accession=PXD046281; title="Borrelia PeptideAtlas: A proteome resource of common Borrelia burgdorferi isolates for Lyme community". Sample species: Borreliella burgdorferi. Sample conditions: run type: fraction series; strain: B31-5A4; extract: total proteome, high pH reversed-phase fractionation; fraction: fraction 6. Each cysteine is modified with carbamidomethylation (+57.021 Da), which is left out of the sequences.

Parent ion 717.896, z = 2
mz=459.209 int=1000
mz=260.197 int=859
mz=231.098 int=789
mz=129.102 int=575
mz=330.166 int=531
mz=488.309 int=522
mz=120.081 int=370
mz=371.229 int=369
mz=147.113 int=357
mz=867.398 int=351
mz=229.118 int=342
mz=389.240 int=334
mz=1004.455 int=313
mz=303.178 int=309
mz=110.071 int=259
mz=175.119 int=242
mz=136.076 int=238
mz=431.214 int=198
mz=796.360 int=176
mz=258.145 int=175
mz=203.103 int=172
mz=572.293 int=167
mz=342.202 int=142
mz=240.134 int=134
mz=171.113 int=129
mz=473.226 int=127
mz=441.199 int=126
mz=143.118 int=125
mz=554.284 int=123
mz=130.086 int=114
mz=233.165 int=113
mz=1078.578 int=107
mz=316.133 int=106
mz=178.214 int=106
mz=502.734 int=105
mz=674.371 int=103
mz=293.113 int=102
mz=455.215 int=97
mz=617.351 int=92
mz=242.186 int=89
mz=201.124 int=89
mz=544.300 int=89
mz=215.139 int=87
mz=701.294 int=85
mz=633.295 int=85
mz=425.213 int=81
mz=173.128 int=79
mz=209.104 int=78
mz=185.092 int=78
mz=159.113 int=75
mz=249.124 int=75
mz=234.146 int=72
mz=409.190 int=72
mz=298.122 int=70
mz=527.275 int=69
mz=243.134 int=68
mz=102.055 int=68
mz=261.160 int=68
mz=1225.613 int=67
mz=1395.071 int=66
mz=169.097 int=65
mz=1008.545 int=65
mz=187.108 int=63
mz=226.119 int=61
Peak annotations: 102.06 -> E immonium, 120.08 -> F immonium, 129.10 -> y1-H2O, 130.09 -> y1-NH3, 147.11 -> y1, 242.19 -> b2, 260.20 -> y2, 342.20 -> int VEI, 371.23 -> y3-H2O, 389.24 -> y3, 488.31 -> y4
Rank 1: KIN[Deamidated]NFKNSVEIK
Match probability: 0.55
Other contenders: KINNFKN[Deamidated]SVEIK - 0.20; KINNFKNSVEIK as its M+1 isotope - 0.20; KINN[Deamidated]FKNSVEIK - 0.05